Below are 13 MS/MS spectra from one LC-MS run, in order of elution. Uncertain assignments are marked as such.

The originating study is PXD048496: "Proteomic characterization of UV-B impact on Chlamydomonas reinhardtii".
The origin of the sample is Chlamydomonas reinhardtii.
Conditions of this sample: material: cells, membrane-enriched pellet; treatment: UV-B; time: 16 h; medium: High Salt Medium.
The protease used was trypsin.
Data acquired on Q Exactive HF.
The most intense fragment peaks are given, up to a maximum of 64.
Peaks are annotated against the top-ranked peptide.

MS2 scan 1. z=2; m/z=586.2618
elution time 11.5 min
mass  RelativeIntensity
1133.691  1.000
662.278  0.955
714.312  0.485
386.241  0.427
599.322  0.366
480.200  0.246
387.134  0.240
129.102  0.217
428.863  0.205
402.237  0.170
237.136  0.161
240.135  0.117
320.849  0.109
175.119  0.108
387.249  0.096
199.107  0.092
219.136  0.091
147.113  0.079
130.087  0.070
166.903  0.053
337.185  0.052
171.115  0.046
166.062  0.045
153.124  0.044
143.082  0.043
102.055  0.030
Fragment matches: none made
Best candidate: unknown

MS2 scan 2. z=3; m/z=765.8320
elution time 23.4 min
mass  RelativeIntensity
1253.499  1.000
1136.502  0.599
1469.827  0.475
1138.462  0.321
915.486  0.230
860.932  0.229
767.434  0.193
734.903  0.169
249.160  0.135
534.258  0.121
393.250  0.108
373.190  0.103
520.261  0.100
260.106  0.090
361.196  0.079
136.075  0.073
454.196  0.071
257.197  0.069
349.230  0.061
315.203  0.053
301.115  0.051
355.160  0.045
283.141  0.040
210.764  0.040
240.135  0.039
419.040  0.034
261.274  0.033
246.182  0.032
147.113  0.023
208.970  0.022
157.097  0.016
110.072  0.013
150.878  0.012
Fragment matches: none made
Best candidate: none found

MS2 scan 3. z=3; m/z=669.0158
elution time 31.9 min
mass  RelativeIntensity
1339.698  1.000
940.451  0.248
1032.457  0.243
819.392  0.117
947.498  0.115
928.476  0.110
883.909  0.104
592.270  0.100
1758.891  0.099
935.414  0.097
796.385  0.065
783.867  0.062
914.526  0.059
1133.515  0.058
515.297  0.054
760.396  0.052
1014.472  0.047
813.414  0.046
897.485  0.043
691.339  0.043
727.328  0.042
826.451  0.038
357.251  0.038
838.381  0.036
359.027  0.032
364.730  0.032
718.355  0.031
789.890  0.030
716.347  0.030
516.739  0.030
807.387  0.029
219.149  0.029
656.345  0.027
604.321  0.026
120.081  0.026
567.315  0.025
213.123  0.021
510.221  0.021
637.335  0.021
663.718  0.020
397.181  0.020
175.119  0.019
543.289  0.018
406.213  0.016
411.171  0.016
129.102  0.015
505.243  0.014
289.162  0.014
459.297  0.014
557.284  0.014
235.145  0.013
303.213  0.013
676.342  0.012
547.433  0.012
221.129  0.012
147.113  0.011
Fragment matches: 147.113 y1; 303.213 y2; 515.297 y4; 947.498 y8; 656.345 y11^2; 1758.891 y15; 129.102 y1-H2O; 676.342 b6-H2O; 813.414 b7-H2O; 219.149 a2; 120.081 imm. F
Best candidate: FVYQGVHQVFEGVPDRK
Match confidence: high, 90%
Protein's organism: Chlamydomonas reinhardtii
Order not shown by the fragments: F1-V2, Y3-V6, H7-V9, F10-V13, P14-D15

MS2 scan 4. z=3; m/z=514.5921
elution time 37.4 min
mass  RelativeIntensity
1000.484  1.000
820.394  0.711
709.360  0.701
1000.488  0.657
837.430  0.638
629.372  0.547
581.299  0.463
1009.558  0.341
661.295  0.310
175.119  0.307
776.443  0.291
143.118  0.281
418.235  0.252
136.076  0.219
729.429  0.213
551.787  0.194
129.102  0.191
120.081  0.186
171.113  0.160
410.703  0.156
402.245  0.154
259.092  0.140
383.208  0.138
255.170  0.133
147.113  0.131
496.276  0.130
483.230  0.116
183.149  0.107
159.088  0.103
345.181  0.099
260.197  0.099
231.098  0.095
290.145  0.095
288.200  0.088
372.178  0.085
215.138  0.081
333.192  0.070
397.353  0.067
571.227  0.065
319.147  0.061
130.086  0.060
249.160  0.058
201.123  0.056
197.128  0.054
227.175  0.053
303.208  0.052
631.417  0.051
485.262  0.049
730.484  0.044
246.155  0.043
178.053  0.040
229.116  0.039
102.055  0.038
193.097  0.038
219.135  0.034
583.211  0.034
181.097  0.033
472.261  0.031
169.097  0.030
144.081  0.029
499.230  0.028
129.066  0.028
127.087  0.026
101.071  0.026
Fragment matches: 175.119 y1; 290.145 y2; 418.235 y3; 581.299 y4; 709.360 y5; 837.430 y6; 1000.484 y7; 171.113 b2; 820.394 y6-NH3; 410.703 y6-NH3^2; 143.118 a2; 231.098 int. EE-CO; 259.092 int. EE; 372.178 int. LEE; 485.262 int. LEEL; 101.071 imm. Q; 102.055 imm. E; 136.076 imm. Y
Best candidate: GLEELYQQYKDR
Match confidence: very high, 99%
Protein's organism: Chlamydomonas reinhardtii
Order not shown by the fragments: G1-L2, E3-L5

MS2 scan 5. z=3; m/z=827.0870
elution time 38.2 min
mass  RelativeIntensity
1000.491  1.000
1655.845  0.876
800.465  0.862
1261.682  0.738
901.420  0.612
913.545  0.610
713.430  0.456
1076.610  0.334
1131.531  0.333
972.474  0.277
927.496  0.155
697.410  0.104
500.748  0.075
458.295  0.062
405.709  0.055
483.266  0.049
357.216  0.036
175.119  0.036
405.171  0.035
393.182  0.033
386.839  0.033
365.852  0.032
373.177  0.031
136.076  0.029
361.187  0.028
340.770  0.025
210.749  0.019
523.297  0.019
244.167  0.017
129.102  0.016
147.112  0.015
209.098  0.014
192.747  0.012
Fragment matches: 175.119 y1; 713.430 y6; 357.216 y6^2; 800.465 y7; 913.545 y8; 1076.610 y9; 1261.682 y11; 901.420 b8; 1000.491 b9; 500.748 b9^2; 1131.531 b10; 136.076 imm. Y
Best candidate: RPTEVSC[+57.0215]AVMSGQYLSPAELKR
Match confidence: high, 90%
Protein's organism: Chlamydomonas reinhardtii
Order not shown by the fragments: R1-A8, G12-Q13, P17-K21

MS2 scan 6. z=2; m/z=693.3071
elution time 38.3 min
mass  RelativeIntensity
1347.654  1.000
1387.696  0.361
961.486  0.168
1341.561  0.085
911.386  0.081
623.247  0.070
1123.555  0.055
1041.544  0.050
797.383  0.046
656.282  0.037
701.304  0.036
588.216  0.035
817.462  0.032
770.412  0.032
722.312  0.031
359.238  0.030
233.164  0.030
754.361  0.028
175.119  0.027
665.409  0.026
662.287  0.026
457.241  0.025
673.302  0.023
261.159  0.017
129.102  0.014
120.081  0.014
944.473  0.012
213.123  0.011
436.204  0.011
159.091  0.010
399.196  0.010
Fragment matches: none made
Best candidate: no confident match

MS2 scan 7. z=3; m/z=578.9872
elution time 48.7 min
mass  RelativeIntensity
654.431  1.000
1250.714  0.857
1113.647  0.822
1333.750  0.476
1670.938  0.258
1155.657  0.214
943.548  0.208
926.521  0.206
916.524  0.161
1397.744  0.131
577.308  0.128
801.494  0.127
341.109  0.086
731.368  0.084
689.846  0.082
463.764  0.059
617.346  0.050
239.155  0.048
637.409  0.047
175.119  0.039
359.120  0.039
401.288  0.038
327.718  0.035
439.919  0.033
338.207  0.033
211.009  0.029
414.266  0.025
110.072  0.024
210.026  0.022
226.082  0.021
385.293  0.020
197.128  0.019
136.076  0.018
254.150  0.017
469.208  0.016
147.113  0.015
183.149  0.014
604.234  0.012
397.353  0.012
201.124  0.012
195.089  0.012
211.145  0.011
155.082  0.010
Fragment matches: 175.119 y1; 577.308 y5; 943.548 y8; 1113.647 y10; 1250.714 y11; 1397.744 y12; 338.207 b3; 926.521 y8-NH3; 463.764 y8-NH3^2; 617.346 y11-NH3^2; 1333.750 y12-CH4SO; 197.128 a2; 183.149 int. LP-CO; 195.089 int. HG; 211.145 int. LP; 110.072 imm. H
Best candidate: [-17.0265]-QIIM[+15.9949]HGLPIRPAFSR
Match confidence: high, 90%
Protein's organism: Chlamydomonas reinhardtii
Order not shown by the fragments: Q1-I3, G6-L7, P8-R10, P11-S14

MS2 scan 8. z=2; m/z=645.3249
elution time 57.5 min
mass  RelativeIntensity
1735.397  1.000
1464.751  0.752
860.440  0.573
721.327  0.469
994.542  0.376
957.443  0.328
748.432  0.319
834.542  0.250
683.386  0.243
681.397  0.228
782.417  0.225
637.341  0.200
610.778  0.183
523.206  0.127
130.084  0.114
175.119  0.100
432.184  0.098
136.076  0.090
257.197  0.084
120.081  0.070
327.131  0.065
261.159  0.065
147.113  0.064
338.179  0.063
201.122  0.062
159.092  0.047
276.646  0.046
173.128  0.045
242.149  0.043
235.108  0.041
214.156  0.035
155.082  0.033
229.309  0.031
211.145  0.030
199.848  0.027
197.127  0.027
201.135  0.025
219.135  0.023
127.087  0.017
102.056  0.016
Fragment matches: none made
Best candidate: unassigned

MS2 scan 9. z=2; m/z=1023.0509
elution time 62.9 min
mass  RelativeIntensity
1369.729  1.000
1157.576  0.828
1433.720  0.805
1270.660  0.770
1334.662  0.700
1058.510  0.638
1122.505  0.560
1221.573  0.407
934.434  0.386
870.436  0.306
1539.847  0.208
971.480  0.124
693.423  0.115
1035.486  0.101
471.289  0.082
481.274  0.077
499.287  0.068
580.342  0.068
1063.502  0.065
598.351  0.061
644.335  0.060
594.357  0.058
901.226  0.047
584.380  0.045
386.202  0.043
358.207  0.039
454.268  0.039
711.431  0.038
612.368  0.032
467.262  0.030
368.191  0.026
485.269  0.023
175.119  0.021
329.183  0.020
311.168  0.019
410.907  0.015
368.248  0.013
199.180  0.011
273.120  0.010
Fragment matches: 175.119 y1; 934.434 y8; 1035.486 y9; 1122.505 y10; 1221.573 y11; 1334.662 y12; 1433.720 y13; 499.287 b6; 612.368 b7; 711.431 b8; 273.120 y2-NH3; 644.335 y6-CH4SO; 971.480 y9-CH4SO; 1058.510 y10-CH4SO; 1157.576 y11-CH4SO; 1270.660 y12-CH4SO; 1369.729 y13-CH4SO; 481.274 b6-H2O; 594.357 b7-H2O; 693.423 b8-H2O; 199.180 a2; 471.289 a6; 329.183 int. LGGT
Best candidate: ILGGTGIVIVSTPEGLM[+15.9949]TDR
Match confidence: high, 90%
Protein's organism: Chlamydomonas reinhardtii
Order not shown by the fragments: I1-G6, P13-D19

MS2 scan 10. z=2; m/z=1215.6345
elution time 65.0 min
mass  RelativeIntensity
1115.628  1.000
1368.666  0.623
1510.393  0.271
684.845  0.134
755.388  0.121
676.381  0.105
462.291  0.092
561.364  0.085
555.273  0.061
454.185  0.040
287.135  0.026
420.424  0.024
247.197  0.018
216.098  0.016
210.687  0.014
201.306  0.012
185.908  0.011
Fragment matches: 462.291 y4; 561.364 y5; 676.381 y6; 1115.628 y11; 216.098 b2; 287.135 b3; 555.273 int. PGATLD
Best candidate: TNATETNNLAALTPGATLDVTITK
Match confidence: high, 90%
Order not shown by the fragments: T1-N2, T4-T13, P14-L18, T21-K24

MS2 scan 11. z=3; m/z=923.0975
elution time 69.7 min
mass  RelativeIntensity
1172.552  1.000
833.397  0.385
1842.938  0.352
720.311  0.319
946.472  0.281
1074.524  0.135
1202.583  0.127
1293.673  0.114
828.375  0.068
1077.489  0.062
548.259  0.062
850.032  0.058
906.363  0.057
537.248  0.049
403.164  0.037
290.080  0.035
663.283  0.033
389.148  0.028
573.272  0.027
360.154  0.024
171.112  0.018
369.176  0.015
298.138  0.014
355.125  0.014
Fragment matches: 548.259 y4; 663.283 y5; 720.311 y6; 833.397 y7; 946.472 y8; 1074.524 y9; 1202.583 y10; 171.112 int. AV; 290.080 int. C[+57.0215]E; 389.148 int. C[+57.0215]EV
Best candidate: AKNSAGTEM[+15.9949]AVTC[+57.0215]EVQQLLGDNC[+57.0215]VR
Match confidence: high, 90%
Protein's organism: Chlamydomonas reinhardtii
Order not shown by the fragments: A1-V15, N22-R25

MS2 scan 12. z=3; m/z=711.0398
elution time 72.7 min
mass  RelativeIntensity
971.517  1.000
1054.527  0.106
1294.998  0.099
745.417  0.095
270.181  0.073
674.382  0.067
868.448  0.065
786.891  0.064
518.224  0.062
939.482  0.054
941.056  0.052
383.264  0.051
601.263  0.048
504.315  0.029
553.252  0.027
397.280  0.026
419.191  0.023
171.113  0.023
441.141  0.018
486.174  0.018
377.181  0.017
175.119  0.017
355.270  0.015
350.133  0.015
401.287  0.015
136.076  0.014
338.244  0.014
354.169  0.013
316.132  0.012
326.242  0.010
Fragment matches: 175.119 y1; 401.287 y3; 674.382 y6; 745.417 y7; 971.517 y9; 171.113 b2; 270.181 b3; 383.264 b4; 355.270 a4; 316.132 int. AM[+15.9949]P; 326.242 int. VLI; 350.133 int. ADY; 397.280 int. AVLI; 518.224 int. PADYA; 136.076 imm. Y
Best candidate: VAVLIPADYAM[+15.9949]PEAGSELLR
Match confidence: high, 90%
Protein's organism: Chlamydomonas reinhardtii
Order not shown by the fragments: V1-A2, I5-M11, P12-E13, G15-E17

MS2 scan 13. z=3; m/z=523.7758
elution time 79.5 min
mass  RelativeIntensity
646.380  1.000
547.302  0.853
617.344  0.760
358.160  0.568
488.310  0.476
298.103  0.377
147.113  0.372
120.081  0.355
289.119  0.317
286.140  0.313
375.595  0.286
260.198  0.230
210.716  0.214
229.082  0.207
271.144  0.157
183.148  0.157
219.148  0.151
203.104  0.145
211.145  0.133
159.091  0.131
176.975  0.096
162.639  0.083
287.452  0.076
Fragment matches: none made
Best candidate: unassigned